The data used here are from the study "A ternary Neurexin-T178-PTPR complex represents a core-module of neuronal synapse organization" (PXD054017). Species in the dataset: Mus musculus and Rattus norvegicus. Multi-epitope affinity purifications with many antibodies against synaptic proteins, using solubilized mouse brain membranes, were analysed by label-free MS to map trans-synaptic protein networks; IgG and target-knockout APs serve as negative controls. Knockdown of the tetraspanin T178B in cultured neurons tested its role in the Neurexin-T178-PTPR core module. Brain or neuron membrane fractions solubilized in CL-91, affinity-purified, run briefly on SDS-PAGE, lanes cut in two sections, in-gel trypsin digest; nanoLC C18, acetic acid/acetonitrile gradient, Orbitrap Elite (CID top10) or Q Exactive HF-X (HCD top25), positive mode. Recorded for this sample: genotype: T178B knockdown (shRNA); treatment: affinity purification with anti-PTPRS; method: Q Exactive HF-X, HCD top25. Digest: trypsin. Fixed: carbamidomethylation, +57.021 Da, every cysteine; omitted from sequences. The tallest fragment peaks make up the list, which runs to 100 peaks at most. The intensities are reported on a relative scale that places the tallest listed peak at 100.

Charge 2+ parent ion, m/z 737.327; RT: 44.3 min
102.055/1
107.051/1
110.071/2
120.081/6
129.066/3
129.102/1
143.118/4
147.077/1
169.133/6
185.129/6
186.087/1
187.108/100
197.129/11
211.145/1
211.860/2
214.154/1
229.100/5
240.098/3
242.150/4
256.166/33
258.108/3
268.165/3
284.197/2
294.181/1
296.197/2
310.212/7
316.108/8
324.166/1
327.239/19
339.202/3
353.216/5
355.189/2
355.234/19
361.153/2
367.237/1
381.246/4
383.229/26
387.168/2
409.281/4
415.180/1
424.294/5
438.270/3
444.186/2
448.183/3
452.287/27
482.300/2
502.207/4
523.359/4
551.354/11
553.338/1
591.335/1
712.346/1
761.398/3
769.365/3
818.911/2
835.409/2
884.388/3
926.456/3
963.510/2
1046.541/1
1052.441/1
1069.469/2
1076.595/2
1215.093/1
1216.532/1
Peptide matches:
- EQFGQDGPISVHC, 90%
Modified residues: only the fixed ones
Monoisotopic mass: 1472.6354 Da
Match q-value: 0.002
Stretches of unproven order: E1-Q2, G4-Q5, P8-I9, H12-C13
Peak annotations: a1 102.055 | imm H 110.071 | imm F 120.081 | b2-H2O 240.098 | b2 258.108 | y2 316.108 | b3-H2O 387.168 | y3 415.180 | b4-H2O 444.186 | y4 502.207 | y6 712.346 | y7 769.365 | y8 884.388 | y10-NH3 1052.441 | y10 1069.469 | y11 1216.532